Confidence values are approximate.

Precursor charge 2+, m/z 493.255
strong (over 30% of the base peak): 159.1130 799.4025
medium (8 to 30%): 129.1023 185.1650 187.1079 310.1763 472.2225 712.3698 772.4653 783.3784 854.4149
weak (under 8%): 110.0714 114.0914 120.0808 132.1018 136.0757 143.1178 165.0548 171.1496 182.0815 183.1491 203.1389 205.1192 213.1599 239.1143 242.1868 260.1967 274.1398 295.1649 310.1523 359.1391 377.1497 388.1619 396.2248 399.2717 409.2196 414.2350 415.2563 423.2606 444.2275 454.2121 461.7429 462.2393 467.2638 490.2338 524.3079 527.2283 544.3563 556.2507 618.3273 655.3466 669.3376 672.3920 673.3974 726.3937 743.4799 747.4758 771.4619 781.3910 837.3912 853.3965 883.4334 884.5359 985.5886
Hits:
- SVSGMTLKY (prob. 0.99)
Share of listed intensity explained: 54% | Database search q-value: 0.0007 | Order taken from the database: S1-V2
Marked peaks:
136.0757  immonium Y
159.1130  a2
182.0815  y1
187.1079  b2
242.1868  int(LK)
274.1398  b3
310.1763  y2
377.1497  int(SGMT)
423.2606  y3
524.3079  y4
655.3466  y5
712.3698  y6
781.3910  y7-H2O
799.4025  y7
Apparently also in the isolation window: THAVVFAKL, 2+, precursor 493.30. Ions: y1 132.1018, b2 239.1143, y2 260.1967, b3 310.1523, b4 409.2196, b7 726.3937, y7 747.4758, y8 884.5359

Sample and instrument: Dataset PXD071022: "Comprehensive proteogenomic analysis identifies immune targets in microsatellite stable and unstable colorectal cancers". The sample was sourced from Homo sapiens. Experimental condition: material: primary tumor tissue (colon); clinical group: colorectal adenocarcinoma; extract: HLA class I peptides (W6/32 immunoprecipitation). Proteolytic digestion was not part of the sample preparation. Measurements were performed with Orbitrap Ascend as the instrument.